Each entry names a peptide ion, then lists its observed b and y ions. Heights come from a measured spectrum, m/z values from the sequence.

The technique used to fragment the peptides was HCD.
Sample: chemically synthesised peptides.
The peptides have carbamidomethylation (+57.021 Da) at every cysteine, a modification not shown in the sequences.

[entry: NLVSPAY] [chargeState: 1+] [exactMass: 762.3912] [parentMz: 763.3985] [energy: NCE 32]
#mz, abundance, annotation
182.081, 500, y1
228.134, 5000, b2
253.118, 1801, y2
327.203, 3999, b3
350.171, 10000, y3
414.235, 1000, b4
437.203, 4600, y4
511.287, 100, b5

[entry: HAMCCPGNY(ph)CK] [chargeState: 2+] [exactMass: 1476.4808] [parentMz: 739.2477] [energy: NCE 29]
#mz, abundance, annotation
147.113, 400, y1
209.103, 10000, b2
307.143, 1899, y2
340.144, 1899, b3
500.174, 2000, b4
550.173, 1300, y3
586.180, 1200, b9 2+
660.205, 3999, b5
664.216, 500, y4
721.237, 1400, y5
814.279, 500, b7
818.290, 7900, y6
928.322, 1000, b8
978.321, 1700, y7
1138.352, 2500, y8
1171.352, 1700, b9
1269.392, 10000, y9
1331.383, 400, b10
1340.429, 4299, y10

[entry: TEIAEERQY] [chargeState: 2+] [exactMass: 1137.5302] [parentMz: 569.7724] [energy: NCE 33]
#mz, abundance, annotation
182.081, 200, y1
231.098, 8999, b2
310.140, 100, y2
344.182, 900, b3
415.219, 200, b4
454.727, 100, y7 2+
466.241, 900, y3
595.283, 2900, y4
724.326, 3899, y5
795.363, 10000, y6
829.405, 200, b7
908.447, 7402, y7
1037.490, 300, y8

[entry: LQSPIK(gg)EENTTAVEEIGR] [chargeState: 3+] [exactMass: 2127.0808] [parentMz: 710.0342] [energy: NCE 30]
#mz, abundance, annotation
175.119, 1200, y1
232.140, 2000, y2
242.150, 9800, b2
329.182, 3301, b3
345.224, 2100, y3
474.267, 3401, y4
539.319, 600, b5
603.310, 9199, y5
702.378, 8101, y6
773.415, 10000, y7
795.392, 2300, y13 2+
851.934, 900, y14 2+
874.463, 6602, y8
892.439, 900, b15 2+
900.460, 7202, y15 2+
943.976, 8701, y16 2+
975.511, 2900, y9
1089.553, 3601, y10
1218.596, 2100, y11
1347.639, 3000, y12
1589.777, 700, y13

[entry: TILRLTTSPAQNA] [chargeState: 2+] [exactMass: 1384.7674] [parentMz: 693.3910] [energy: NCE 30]
#mz, abundance, annotation
204.098, 3201, y2
215.139, 1500, b2
332.156, 1100, y3
484.324, 1000, b4
500.246, 3601, y5
587.278, 1000, y6
591.846, 500, b11 2+
597.408, 700, b5
648.867, 800, b12 2+
698.456, 1300, b6
799.504, 2200, b7
886.536, 10000, b8
1054.625, 4900, b10
1171.643, 400, y11
1182.684, 3899, b11

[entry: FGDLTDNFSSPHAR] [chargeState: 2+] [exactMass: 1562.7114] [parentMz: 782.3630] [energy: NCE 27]
#mz, abundance, annotation
175.119, 5400, y1
246.156, 1600, y2
320.124, 9302, b3
383.215, 900, y3
433.208, 1600, b4
480.268, 7598, y4
534.256, 900, b5
566.263, 1200, y10 2+
567.300, 3701, y5
622.805, 1899, y11 2+
649.283, 1600, b6
654.332, 9302, y6
680.318, 900, y12 2+
708.829, 1899, y13 2+
801.400, 5498, y7
910.394, 500, b8
915.443, 4800, y8
997.426, 700, b9
1030.470, 7798, y9
1131.518, 10000, y10
1244.602, 900, y11
1318.570, 700, b12
1416.650, 500, y13

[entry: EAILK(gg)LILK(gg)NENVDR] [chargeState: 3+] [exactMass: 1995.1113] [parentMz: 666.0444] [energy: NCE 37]
#mz, abundance, annotation
175.119, 6001, y1
201.087, 4900, b2
290.146, 2000, y2
314.171, 1801, b3
389.214, 1200, y3
494.744, 700, y7 2+
503.257, 4800, y4
632.300, 3999, y5
746.343, 10000, y6
785.439, 1000, y11 2+
988.481, 5601, y7
1101.565, 7300, y8
1214.649, 4800, y9
1327.733, 3799, y10

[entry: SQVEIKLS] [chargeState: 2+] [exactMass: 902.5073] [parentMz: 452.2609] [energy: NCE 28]
#mz, abundance, annotation
106.050, 500, y1
216.098, 10000, b2
219.134, 1400, y2
315.166, 1100, b3
344.716, 200, y6 2+
347.229, 2800, y3
399.740, 700, b7 2+
444.209, 600, b4
460.313, 1801, y4
557.293, 500, b5
589.356, 2600, y5
688.424, 5698, y6
798.472, 200, b7

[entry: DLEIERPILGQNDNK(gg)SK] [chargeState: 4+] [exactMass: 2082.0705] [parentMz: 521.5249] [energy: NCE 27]
#mz, abundance, annotation
147.113, 1700, y1
229.118, 10000, b2
234.145, 3601, y2
353.180, 500, y5 2+
358.161, 3701, b3
410.201, 1801, y6 2+
443.237, 400, y11 3+
471.245, 400, b4
474.231, 1200, y7 2+
476.283, 2400, y3
502.741, 2300, y8 2+
538.285, 2000, y13 3+
559.283, 2100, y9 2+
568.819, 500, b10 2+
575.980, 4199, y14 3+
590.326, 4399, y4
617.318, 500, b15 3+
618.994, 2700, y15 3+
664.352, 1400, y11 2+
705.353, 4399, y5
742.402, 900, y12 2+
756.389, 500, b6
806.924, 3999, y13 2+
819.396, 6499, y6
947.454, 600, y7
1004.476, 2100, y8